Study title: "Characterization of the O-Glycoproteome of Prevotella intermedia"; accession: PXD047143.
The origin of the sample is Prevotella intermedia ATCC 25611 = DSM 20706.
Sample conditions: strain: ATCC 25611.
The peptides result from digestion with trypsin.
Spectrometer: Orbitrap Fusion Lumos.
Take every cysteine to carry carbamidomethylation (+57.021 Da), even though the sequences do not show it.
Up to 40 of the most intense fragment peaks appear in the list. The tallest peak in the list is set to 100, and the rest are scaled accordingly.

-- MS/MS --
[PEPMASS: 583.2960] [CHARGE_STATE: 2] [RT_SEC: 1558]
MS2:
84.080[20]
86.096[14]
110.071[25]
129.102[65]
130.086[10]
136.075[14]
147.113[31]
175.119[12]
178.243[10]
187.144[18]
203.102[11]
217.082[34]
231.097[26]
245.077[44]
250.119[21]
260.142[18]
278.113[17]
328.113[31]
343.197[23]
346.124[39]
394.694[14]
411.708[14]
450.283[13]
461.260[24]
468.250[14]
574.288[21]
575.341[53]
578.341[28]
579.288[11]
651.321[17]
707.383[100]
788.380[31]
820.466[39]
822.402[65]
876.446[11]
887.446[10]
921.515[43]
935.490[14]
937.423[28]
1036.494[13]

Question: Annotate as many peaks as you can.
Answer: imm K-NH3 (84.080), imm L/I (86.096), y1-H2O+ (129.102), y1-NH3+ (130.086), y1+ (147.113), internal ET-CO (203.102), a2+ (217.082), internal ET (231.097), b2+ (245.077), b3-H2O+ (328.113), b3+ (346.124), y3+ (450.283), y7++ (461.260), precursor-H2O++ (574.288), y4+ (578.341), y5+ (707.383), y6+ (820.466), y7+ (921.515)

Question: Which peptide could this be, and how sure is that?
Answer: DETIEQFRK
Estimated probability: 99%
Competing matches: n/a

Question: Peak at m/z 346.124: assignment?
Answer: The peak at m/z 346.124 is b3+: the first 3 residues (DET), charge 1+.

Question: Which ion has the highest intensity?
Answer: m/z 707.383 is labelled y5+, which refers to the last 5 residues (EQFRK), charge 1+.

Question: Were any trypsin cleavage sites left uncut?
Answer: 1 (after R8).